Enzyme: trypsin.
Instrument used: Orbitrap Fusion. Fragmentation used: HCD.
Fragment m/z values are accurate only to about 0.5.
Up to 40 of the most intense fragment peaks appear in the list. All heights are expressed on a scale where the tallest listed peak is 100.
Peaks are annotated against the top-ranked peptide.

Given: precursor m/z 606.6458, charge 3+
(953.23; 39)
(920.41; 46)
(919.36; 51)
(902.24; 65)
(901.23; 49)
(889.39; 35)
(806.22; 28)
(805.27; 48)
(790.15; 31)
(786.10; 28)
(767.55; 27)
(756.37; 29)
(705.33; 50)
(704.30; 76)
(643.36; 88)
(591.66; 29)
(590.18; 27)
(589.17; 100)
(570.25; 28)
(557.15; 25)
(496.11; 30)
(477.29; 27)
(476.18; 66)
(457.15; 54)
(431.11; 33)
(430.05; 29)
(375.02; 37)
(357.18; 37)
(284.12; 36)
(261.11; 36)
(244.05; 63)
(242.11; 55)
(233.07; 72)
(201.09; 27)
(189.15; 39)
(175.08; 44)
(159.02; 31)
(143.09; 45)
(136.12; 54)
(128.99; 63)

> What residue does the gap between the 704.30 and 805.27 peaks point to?
The gap equals 100.97 and corresponds to threonine (T), which has a residue mass of 101.05.

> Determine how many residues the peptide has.
16 residues long.

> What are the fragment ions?
175.08 = y1, 189.15 = b2, 284.12 = b3-H2O, 375.02 = y3, 430.05 = b4, 476.18 = y4, 477.29 = y4 isotope, 589.17 = y5, 590.18 = y5 isotope, 704.30 = y6, 805.27 = y7, 806.22 = y7 isotope, 919.36 = y8

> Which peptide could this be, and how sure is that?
{"STLQIDQLNTDLTAER": "very high"}